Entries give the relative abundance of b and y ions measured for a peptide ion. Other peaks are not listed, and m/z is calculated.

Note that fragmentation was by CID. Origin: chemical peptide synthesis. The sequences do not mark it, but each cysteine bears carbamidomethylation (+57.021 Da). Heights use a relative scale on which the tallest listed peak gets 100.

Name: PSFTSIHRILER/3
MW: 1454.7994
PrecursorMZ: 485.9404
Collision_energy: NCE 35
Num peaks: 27
175.119 3 y1
185.092 6 b2
209.126 1 y3^2+
304.162 1 y2
332.160 1 b3
343.719 3 y5^2+
385.695 2 b7^2+
412.248 4 y6^2+
417.246 1 y3
433.208 2 b4
463.746 5 b8^2+
468.791 5 y7^2+
512.307 11 y8^2+
520.240 1 b5
520.288 1 b9^2+
530.330 2 y4
562.830 15 y9^2+
576.830 2 b10^2+
633.324 1 b6
636.365 96 y10^2+
641.351 7 b11^2+
679.881 100 y11^2+
770.383 2 b7
823.490 1 y6
926.484 1 b8
1023.606 1 y8
1039.568 1 b9

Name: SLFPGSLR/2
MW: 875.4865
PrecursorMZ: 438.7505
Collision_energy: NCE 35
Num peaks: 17
175.119 1 y1
201.123 24 b2
216.632 1 y4^2+
265.158 5 y5^2+
288.203 1 y2
338.692 68 y6^2+
348.192 60 b3
375.235 1 y3
395.235 1 y7^2+
432.257 2 y4
445.245 1 b4
502.266 1 b5
529.309 100 y5
589.298 1 b6
676.378 59 y6
702.382 1 b7
789.462 1 y7

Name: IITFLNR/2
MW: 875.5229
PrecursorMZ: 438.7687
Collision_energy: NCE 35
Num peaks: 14
175.119 1 y1
227.175 27 b2
275.161 1 y4^2+
289.162 3 y2
325.685 3 y5^2+
328.223 5 b3
382.227 1 y6^2+
402.246 5 y3
475.292 1 b4
549.314 9 y4
588.376 2 b5
650.362 100 y5
702.419 1 b6
763.446 2 y6

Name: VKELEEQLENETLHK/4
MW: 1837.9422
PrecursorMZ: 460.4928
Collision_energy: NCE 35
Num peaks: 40
133.090 1 y3^3+
147.113 2 y1
179.110 1 b3^2+
199.132 1 y3^2+
228.171 10 b2
235.652 1 b4^2+
249.655 5 y4^2+
284.172 3 y2
300.174 27 b5^2+
314.177 2 y5^2+
328.510 10 y8^3+
357.213 5 b3
364.695 26 b6^2+
397.256 11 y3
414.210 1 y10^3+
428.724 1 b7^2+
470.297 14 b4
485.266 8 b8^2+
494.919 4 y12^3+
498.303 10 y4
537.934 7 y13^3+
549.787 4 b9^2+
556.291 77 y9^2+
564.953 3 b14^3+
599.340 27 b5
606.809 2 b10^2+
620.812 100 y10^2+
627.346 4 y5
671.330 4 b11^2+
685.333 10 y11^2+
728.383 12 b6
741.389 9 y6
778.396 1 b13^2+
806.397 1 y13^2+
856.441 7 b7
870.432 3 y7
870.444 3 y14^2+
969.525 1 b8
983.516 1 y8
1098.568 1 b9